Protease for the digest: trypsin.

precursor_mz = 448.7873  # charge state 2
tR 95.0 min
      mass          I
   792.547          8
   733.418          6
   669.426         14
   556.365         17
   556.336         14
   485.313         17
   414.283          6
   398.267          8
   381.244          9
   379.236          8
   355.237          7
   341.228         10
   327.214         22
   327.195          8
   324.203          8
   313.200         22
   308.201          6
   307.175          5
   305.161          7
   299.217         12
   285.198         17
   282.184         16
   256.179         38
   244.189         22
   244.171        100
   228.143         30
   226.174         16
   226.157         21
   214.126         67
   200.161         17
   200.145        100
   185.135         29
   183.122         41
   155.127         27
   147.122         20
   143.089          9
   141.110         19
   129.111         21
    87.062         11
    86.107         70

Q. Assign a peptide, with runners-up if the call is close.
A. NLIAAAVPK
How sure: 0.99
Next best: n/a

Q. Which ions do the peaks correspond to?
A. a2 200.145 | y2 244.171 | int. AAA 214.126 | b2 228.143 | int. AAAV 313.200 | int. IAAA 327.214 | y2-H2O 226.157 | y5 485.313 | y6 556.336 | y7 669.426 | b3 341.228 | b3-NH3 324.203 | y4 414.283 | b8-NH3 733.418